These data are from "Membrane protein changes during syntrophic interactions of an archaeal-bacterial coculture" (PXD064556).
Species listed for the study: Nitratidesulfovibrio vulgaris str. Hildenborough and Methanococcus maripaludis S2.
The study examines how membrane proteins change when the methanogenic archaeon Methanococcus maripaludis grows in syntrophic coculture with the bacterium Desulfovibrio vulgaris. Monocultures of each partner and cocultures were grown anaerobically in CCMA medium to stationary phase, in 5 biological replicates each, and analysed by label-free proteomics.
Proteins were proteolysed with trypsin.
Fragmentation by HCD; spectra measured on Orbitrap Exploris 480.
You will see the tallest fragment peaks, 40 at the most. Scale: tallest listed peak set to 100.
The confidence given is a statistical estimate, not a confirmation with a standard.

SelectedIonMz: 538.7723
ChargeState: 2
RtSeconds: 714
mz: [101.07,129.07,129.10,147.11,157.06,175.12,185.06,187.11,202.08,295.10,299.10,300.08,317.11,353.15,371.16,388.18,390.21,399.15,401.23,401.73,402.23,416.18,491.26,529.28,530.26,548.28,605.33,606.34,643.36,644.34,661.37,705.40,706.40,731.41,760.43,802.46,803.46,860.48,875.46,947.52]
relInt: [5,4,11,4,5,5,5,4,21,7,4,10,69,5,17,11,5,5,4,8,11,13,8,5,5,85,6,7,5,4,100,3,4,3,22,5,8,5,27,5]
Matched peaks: 175.12 -> y1; 185.06 -> b2-NH3; 202.08 -> b2; 299.10 -> b3-H2O; 300.08 -> b3-NH3; 317.11 -> b3; 388.18 -> a4; 390.21 -> y3; 399.15 -> b4-NH3; 416.18 -> b4; 491.26 -> y4; 530.26 -> p-NH3(2+); 548.28 -> y5; 643.36 -> y6-H2O; 644.34 -> y6-NH3; 661.37 -> y6; 760.43 -> y7; 875.46 -> y8
Likeliest peptide: SNDVLGTTNR
Certainty: very strong, 99%
Calculated mass: 1075.5258 Da
Error: +3.9 ppm
Species: Nitratidesulfovibrio vulgaris